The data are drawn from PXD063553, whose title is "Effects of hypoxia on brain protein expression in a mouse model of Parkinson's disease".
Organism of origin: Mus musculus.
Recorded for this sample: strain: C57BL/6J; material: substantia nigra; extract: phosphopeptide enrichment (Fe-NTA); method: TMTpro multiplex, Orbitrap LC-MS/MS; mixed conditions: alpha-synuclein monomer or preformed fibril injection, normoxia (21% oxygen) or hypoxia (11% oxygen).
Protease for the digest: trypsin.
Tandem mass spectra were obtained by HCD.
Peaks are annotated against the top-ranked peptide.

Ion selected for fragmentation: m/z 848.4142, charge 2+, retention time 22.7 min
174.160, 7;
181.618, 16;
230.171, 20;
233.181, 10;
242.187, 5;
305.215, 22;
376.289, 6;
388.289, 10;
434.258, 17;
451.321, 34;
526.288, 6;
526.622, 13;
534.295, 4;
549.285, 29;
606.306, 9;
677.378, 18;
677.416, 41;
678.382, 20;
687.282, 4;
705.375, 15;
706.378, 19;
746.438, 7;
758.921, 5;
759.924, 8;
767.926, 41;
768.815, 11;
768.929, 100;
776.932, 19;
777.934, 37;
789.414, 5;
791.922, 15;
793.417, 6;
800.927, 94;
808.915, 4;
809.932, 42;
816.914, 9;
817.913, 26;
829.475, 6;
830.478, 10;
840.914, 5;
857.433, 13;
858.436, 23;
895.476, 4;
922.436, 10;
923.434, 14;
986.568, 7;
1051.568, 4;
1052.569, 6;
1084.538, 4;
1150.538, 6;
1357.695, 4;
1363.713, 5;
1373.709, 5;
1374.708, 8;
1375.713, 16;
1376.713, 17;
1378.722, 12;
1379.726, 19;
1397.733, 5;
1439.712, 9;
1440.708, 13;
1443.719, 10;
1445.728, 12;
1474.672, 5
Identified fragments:
y1	451.32
y3	677.42
b1	434.26
b2	549.29
b3	606.31
b4	705.38
y4-H3PO4	746.44
a4	677.38
tag ion	305.22
Peptide: [+304.2071]-EDGVM[+15.9949]S[+79.9663]PEK[+304.2071]
Confidence: confident, 99%
Also possible: -
Theoretical neutral mass: 1694.8083 Da
Mass error: +3.2 ppm
Share of listed intensity explained: 19%
Source protein: Reticulon-4 (Rtn4, Q99P72)
Residues: 339-347
Organism: Mus musculus
Order not fixed by the main ion series: M5-S6, P7-E8